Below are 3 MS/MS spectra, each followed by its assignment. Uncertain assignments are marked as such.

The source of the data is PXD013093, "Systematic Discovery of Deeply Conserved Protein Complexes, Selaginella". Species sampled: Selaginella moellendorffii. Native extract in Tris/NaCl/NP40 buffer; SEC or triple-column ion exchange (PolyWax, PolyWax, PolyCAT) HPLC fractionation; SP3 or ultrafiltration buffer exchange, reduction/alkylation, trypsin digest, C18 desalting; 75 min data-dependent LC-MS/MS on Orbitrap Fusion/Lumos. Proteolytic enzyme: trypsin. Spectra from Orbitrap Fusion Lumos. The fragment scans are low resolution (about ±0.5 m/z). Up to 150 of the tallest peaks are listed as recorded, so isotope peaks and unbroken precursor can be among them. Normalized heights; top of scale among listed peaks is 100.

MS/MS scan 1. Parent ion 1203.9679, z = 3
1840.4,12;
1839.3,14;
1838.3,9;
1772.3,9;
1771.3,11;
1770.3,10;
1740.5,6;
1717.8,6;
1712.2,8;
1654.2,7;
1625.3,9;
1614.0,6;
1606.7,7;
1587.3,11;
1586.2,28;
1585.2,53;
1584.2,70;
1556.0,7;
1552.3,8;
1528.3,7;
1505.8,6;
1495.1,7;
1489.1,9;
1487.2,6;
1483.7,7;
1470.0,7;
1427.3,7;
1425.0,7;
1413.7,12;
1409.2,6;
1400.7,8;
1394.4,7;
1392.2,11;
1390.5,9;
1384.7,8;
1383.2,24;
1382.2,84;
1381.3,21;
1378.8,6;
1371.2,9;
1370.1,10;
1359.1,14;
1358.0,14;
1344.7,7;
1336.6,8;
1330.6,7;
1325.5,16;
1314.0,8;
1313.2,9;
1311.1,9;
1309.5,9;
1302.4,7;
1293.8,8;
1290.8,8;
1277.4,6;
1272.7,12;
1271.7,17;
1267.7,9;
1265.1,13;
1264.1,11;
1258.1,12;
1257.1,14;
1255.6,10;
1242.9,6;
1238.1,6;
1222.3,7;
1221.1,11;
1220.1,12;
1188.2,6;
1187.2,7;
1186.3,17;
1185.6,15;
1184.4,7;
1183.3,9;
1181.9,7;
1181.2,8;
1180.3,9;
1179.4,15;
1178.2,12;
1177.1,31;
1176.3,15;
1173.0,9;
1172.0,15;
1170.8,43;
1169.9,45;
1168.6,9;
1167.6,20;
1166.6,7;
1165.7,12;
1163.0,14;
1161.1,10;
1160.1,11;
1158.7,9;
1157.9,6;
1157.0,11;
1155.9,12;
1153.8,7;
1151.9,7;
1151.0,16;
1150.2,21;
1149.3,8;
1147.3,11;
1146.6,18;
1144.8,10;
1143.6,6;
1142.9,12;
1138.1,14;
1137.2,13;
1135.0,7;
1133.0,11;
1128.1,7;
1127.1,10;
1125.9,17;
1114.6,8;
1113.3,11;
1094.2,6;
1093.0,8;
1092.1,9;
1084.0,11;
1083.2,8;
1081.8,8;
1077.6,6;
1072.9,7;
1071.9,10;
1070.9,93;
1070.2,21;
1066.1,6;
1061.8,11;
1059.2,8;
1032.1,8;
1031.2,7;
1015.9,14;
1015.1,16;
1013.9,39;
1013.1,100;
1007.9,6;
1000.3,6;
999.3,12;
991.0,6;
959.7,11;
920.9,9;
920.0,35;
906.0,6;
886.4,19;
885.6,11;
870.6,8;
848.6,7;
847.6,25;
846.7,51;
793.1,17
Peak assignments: [(846.7, "y7"), (847.6, "y7 isotope"), (920.0, "b17++"), (959.7, "y8"), (1081.8, "b11"), (1125.9, "b20++"), (1169.9, "y10"), (1176.3, "b21++"), (1257.1, "y11"), (1258.1, "y11 isotope"), (1264.1, "y21++"), (1358.0, "y12"), (1359.1, "y12 isotope"), (1370.1, "y23++"), (1381.3, "b25++"), (1470.0, "y13-NH3"), (1487.2, "y13"), (1495.1, "b14"), (1584.2, "y14"), (1585.2, "y14 isotope"), (1770.3, "y15"), (1771.3, "y15 isotope")]
Top hit: GKPVSESAIIVHYIDEVWPETSPLLPQDAFLR picked at isotope +3
Confidence in the match: toss-up
Other possibilities: none in contention

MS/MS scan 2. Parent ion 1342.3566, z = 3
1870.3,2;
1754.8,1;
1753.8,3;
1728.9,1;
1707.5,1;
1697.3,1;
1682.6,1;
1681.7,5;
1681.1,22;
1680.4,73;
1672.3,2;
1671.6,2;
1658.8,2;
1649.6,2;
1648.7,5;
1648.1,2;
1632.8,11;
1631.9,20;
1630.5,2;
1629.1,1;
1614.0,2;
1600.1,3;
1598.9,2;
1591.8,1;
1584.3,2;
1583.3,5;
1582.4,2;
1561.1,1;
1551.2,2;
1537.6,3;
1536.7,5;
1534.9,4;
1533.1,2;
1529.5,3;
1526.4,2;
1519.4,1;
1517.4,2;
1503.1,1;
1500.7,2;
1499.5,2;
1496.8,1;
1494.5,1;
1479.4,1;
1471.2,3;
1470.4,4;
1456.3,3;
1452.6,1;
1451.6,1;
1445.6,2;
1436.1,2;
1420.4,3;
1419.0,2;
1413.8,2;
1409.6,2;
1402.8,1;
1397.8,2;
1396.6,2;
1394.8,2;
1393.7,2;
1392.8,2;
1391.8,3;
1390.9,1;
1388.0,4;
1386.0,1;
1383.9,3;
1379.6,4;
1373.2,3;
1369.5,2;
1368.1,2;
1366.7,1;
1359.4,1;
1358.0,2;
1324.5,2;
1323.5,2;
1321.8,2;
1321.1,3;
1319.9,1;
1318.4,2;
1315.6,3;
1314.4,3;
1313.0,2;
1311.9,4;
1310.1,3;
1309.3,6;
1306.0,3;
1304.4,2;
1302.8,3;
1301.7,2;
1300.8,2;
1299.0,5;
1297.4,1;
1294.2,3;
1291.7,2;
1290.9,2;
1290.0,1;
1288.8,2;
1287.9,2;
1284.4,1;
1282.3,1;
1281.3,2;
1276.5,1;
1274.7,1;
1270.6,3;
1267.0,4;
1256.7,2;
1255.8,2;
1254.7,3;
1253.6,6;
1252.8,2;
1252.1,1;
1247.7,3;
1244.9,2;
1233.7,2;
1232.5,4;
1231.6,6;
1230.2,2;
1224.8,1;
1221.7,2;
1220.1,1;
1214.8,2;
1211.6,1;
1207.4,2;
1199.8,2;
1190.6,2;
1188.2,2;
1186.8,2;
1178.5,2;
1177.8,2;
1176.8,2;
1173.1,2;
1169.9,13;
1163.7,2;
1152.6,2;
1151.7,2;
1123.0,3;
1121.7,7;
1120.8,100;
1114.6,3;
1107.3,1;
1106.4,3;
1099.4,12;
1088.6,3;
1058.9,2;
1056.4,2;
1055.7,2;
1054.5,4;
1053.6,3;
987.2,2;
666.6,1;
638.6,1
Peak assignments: nothing assigned
Top hit: not identified

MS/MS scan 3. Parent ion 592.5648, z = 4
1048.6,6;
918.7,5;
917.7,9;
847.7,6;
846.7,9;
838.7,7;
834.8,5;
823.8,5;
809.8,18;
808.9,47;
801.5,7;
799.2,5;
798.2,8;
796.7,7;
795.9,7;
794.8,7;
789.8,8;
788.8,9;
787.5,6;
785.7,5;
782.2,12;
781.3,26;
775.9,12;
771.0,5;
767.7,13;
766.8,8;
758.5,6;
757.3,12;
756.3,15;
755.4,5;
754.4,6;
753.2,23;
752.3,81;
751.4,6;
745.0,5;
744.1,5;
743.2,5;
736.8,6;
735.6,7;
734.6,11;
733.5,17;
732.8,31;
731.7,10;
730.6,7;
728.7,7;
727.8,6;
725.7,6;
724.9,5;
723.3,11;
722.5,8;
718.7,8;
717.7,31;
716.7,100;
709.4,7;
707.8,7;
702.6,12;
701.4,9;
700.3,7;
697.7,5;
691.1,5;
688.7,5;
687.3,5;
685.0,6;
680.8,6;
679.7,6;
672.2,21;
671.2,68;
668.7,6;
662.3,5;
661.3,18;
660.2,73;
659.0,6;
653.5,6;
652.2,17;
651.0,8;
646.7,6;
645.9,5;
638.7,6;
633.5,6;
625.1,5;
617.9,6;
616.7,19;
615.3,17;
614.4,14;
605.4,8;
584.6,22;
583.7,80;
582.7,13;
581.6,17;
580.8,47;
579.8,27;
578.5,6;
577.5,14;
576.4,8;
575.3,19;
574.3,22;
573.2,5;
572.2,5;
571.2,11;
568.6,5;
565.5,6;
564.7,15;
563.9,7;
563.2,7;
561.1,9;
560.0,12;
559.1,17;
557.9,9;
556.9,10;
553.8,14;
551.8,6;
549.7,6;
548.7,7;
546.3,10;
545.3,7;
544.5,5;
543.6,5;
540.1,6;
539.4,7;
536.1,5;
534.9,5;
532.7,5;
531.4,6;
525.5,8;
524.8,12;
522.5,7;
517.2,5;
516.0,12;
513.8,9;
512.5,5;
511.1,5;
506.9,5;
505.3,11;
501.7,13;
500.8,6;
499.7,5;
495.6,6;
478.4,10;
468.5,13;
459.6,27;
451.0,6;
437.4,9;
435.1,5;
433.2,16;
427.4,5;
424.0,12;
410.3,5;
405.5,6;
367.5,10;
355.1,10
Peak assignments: [(468.5, "b8++"), (660.2, "y11++ or b17+++"), (716.7, "y12++"), (751.4, "b6"), (752.3, "y13++"), (808.9, "y14++ or b14-H2O++"), (1048.6, "b9")]
Top hit: EKTTYQIALSIKEEVEDLEK picked at isotope +1
Confidence in the match: very likely
Other possibilities: none in contention